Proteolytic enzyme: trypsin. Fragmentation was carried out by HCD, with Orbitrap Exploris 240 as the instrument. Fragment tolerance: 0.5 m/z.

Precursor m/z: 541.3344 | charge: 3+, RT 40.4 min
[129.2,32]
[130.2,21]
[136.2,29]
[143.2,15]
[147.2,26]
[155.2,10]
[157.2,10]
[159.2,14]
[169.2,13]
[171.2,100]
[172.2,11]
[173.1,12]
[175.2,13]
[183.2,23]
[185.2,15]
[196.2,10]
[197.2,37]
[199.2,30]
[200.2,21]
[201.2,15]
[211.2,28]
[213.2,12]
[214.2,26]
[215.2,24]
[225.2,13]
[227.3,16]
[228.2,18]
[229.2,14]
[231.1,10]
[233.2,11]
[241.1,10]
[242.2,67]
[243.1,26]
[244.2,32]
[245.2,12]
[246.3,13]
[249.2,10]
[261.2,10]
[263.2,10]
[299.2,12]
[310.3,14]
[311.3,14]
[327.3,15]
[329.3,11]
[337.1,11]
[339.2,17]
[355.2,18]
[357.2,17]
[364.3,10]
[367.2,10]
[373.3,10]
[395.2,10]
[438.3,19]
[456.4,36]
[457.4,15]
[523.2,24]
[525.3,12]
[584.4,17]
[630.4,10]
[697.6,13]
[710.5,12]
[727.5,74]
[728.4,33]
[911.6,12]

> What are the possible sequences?
VVQIEENLIKPLVK
ID confidence: 99%
Other contenders: none close

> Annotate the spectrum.
a2 = 171.2, y4 = 456.4, y1-H2O = 129.2, b2 = 199.2, y1 = 147.2, y4-H2O = 438.3, y2-H2O = 228.2, y5 = 584.4, y4 isotope = 457.4, b3 = 327.3, b3-NH3 = 310.3, y2 = 246.3, y6 = 697.6

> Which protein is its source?
Adipocyte plasma membrane-associated protein (LOC552536, A0A7M7GAJ0), residues 84 to 97.

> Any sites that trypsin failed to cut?
Count: 0.

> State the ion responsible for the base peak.
The ion a2 gives the peak at m/z 171.2; it corresponds to the first 2 residues (VV), charge 1+, minus CO.